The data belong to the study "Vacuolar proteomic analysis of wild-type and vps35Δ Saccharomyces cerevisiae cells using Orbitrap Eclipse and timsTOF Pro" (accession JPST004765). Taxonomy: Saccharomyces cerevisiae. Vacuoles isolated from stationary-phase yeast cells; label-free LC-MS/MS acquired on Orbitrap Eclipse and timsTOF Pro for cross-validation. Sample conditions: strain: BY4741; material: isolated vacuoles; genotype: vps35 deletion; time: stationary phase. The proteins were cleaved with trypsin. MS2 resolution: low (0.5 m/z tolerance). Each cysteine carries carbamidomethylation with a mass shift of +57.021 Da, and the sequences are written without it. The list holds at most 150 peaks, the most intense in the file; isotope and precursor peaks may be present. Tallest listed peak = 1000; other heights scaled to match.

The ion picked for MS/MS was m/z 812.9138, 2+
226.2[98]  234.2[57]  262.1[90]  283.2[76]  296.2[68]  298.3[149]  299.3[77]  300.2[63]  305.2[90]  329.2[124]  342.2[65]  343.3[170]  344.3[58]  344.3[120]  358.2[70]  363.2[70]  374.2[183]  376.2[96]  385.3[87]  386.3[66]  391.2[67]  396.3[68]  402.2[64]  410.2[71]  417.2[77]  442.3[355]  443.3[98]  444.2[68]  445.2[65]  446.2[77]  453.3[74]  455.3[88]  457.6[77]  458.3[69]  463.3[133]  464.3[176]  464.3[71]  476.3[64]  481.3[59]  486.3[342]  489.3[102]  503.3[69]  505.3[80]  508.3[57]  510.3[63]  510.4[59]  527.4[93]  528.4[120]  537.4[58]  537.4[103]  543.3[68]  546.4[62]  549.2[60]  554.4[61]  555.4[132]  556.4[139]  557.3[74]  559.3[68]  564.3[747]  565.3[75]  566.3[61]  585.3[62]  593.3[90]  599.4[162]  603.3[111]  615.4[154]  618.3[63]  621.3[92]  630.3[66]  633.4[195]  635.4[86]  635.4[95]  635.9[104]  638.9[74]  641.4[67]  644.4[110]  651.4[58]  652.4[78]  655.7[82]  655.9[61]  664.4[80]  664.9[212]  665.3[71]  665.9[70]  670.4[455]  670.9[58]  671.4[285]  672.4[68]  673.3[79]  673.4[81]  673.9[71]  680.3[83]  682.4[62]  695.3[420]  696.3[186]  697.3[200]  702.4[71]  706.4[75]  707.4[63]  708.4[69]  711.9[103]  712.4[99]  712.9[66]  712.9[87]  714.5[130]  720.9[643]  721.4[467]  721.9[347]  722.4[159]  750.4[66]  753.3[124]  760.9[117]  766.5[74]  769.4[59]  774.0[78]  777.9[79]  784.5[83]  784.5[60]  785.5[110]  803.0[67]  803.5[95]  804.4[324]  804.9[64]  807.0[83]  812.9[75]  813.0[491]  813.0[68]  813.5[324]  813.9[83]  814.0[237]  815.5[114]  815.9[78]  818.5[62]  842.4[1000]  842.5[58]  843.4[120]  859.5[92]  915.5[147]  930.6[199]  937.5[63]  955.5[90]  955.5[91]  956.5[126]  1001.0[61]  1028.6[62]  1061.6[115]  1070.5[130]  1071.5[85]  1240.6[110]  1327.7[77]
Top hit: AILSGLDIFMTNDSK 0.99
Mods: none
Formula: C71H117N17O24S
Precursor error: -2.9 ppm
Share of listed intensity explained: 31%
Source protein: Protein MON2 (MON2, P48563)
Protein positions: 1254-1268
Taxon: Saccharomyces cerevisiae
Measured neutral mass: 1623.813 Da
Annotation: y7 at 842.4, y5 at 564.3, y13(2+) at 720.9, b7 at 670.4, y6 at 695.3, b5 at 442.3, b9 at 930.6, y6+i at 696.3, b3 at 298.3, y4 at 463.3, b6 at 555.4, y9 at 1070.5, b10 at 1061.6, y11 at 1240.6, b6-18 at 537.4, b5+i at 443.3, a6 at 527.4, y8 at 955.5, b4 at 385.3, y9+i at 1071.5, b7-18 at 652.4, y4-17 at 446.2, y12 at 1327.7, y5+i at 565.3, y8-18 at 937.5, y5-18 at 546.4, y2 at 234.2